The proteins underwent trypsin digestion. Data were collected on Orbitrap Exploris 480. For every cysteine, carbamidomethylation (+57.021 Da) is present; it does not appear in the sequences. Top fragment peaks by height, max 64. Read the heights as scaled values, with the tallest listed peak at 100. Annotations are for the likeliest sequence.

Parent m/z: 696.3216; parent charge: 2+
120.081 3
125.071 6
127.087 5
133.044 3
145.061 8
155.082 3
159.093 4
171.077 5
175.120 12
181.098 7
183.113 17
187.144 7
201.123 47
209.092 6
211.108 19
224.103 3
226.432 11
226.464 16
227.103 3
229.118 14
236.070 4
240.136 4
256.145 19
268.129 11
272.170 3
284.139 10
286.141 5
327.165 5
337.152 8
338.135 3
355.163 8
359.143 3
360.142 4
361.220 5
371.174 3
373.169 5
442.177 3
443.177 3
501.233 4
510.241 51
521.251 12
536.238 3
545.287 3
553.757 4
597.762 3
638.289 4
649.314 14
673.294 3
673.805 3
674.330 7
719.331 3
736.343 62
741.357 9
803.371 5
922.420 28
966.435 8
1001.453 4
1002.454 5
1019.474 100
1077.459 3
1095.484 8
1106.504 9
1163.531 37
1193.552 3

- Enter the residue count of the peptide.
  Peptide length = 12 residues.

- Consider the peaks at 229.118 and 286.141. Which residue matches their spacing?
  That is a gap of 57.023, so it matches glycine (G) (residue mass 57.021).

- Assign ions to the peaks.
  y1 +R at 175.120; y3 +SV at 361.220; y4 +C at 521.251; y5 +Q at 649.314; y6 +S at 736.343; y7 +W at 922.420; y8 +P at 1019.474; y8++ at 510.241; y9 +S at 1106.504; y9++ at 553.757; y10 +G at 1163.531; b2 +EV at 229.118; b3 +G at 286.141; b4 +S at 373.169; y8-H2O at 1001.453; y8-NH3 at 1002.454; y8-H2O++ at 501.233; b2-H2O at 211.108; b3-H2O at 268.129; b4-H2O at 355.163; b6-H2O at 638.289; a2 at 201.123; internal GS at 145.061; internal PW-CO at 256.145; internal PW at 284.139; internal SPW at 371.174; imm(C(cam)) at 133.044; imm(W) at 159.093

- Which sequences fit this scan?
  EVGSPWSQCSVR
ID confidence: confident
Other candidates: nothing close

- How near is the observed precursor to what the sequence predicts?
  Error in ppm: -0.9 (calculated m/z 696.3223).